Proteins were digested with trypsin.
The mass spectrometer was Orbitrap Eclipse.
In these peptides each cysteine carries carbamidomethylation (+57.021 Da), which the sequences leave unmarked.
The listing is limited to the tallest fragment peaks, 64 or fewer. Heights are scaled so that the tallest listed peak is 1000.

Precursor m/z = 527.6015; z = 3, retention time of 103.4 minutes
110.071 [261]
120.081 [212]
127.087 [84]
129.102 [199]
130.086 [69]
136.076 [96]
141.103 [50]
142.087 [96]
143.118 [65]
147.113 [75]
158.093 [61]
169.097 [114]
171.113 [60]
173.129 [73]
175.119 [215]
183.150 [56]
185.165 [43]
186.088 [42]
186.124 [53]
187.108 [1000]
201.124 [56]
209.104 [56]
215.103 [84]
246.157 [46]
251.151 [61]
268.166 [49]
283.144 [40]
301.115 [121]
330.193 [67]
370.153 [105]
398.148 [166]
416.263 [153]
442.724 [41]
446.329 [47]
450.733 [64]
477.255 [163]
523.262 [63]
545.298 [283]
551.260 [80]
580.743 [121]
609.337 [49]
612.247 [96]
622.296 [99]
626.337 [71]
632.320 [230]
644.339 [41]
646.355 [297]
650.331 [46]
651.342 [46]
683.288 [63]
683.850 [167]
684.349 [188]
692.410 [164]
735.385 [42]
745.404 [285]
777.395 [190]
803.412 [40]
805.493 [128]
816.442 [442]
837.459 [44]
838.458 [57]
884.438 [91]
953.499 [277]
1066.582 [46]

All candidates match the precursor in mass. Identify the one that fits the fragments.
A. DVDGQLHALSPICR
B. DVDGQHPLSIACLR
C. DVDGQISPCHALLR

Candidate A. b and y ions matched in the spectrum: 10 for A, 5 for B and 7 for C.

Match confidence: very strong
Peak identities:
m/z 110.071: immonium H
m/z 158.093: y1-NH3
m/z 173.129: internal LS-CO
m/z 175.119: y1
m/z 186.088: internal GQ
m/z 187.108: a2
m/z 201.124: internal LS
m/z 209.104: internal HA
m/z 215.103: b2
m/z 251.151: internal LH
m/z 301.115: internal DGQ
m/z 477.255: y8(2+)
m/z 626.337: y11(2+)
m/z 632.320: y5
m/z 683.850: y12(2+)
m/z 684.349: y12(2+) isotope
m/z 745.404: y6
m/z 816.442: y7
m/z 953.499: y8
m/z 1066.582: y9
Likely also present: VAGKPAPALMTEAVAR (3+, m/z 527.96): b2 171.113, y2 246.157, y4 416.263, y6 646.355, b8 692.410, y7 777.395, b9 805.493